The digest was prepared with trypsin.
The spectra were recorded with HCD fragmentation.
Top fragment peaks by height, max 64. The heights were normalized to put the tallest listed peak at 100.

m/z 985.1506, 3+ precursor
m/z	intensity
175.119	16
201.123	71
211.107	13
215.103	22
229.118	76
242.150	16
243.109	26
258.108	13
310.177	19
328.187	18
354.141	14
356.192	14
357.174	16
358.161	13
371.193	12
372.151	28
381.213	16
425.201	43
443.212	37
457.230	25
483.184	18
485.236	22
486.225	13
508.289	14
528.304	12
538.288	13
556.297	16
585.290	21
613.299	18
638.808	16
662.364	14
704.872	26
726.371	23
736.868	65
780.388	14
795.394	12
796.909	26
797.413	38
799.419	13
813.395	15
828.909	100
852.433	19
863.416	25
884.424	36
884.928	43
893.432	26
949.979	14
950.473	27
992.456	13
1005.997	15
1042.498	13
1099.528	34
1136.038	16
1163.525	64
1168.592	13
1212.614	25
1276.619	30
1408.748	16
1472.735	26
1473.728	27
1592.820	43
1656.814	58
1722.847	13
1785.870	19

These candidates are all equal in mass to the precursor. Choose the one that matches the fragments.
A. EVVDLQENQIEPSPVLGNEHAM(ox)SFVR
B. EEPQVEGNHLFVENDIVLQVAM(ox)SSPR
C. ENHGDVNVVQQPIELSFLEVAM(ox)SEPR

A, EVVDLQENQIEPSPVLGNEHAM(ox)SFVR.

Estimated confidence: 99%
Annotated peaks:
y1+: 175.12
a2+: 201.12
b2-H2O+: 211.11
internal-VD: 215.10
b2+: 229.12
internal-LQ: 242.15
internal-NQ: 243.11
internal-QE: 258.11
b3-H2O+: 310.18
b3+: 328.19
internal-QEN-H2O: 354.14
internal-NQI: 356.19
internal-DLQ: 357.17
internal-LQE: 371.19
internal-QEN: 372.15
internal-PSPV: 381.21
b4-H2O+: 425.20
b4+: 443.21
internal-LQEN: 485.24
y4+: 508.29
a5+: 528.30
b5-H2O+: 538.29
b5+: 556.30
y11++: 638.81
y6-CH4SO+: 662.36
y13-CH4SO++: 704.87
y6+: 726.37
y13++: 736.87
y14++: 780.39
b7-H2O+: 795.39
y15-CH4SO++: 796.91
y15-CH4SO++ isotope: 797.41
y7-CH4SO+: 799.42
b7+: 813.40
y15++: 828.91
y7+: 863.42
y16-H2O++: 884.42
y16-NH3++: 884.93
y16++: 893.43
y17++: 949.98
y17++ isotope: 950.47
y8+: 992.46
y10-CH4SO+: 1099.53
y10+: 1163.53
b10+: 1168.59
y11-CH4SO+: 1212.61
y11+: 1276.62
y13+: 1472.74
y13+ isotope: 1473.73
y15-CH4SO+: 1592.82
y15+: 1656.81
y16+: 1785.87